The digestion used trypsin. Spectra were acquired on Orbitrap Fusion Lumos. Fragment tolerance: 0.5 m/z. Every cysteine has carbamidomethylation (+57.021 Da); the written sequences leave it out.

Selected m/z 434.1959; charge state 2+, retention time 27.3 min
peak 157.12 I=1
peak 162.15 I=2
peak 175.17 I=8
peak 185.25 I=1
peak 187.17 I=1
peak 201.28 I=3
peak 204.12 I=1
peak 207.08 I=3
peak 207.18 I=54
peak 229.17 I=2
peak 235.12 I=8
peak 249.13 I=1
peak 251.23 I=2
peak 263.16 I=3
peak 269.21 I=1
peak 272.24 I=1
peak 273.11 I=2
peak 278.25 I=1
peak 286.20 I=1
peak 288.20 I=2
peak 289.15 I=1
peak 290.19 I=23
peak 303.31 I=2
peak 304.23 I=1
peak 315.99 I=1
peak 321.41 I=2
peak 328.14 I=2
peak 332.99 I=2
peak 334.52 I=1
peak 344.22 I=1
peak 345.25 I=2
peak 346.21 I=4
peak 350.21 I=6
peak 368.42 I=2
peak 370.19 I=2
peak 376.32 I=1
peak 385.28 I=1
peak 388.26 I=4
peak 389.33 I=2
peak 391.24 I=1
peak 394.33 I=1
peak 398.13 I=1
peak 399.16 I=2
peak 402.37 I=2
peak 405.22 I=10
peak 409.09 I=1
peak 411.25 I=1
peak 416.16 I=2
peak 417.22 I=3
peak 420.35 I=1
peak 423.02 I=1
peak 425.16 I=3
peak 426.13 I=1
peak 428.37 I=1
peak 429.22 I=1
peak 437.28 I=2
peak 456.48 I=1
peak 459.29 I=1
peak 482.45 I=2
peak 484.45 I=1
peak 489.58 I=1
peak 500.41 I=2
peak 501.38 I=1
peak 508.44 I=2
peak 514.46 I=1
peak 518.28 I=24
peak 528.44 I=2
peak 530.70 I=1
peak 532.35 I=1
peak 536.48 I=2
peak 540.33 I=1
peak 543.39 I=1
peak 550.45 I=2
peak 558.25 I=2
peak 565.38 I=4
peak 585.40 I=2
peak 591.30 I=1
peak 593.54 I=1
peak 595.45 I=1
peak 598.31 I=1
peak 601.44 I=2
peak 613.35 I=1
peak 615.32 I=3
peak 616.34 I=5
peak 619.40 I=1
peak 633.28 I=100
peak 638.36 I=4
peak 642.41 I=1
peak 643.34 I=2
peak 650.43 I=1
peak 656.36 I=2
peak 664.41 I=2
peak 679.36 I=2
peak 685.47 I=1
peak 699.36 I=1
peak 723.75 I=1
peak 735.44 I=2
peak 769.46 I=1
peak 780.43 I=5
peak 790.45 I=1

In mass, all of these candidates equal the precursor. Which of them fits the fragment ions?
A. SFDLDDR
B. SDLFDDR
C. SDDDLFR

Option A: SFDLDDR. Totals of matched b and y ions: 8 for A, 6 for B and 4 for C.

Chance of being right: 0.99
Fragment ions: 175.17 is y1 | 290.19 is y2 | 405.22 is y3 | 518.28 is y4 | 633.28 is y5 | 780.43 is y6 | 235.12 is b2 | 350.21 is b3 | 388.26 is y3-NH3 | 615.32 is y5-H2O | 616.34 is y5-NH3 | 207.18 is a2 | 425.16 is prec-H2O 2+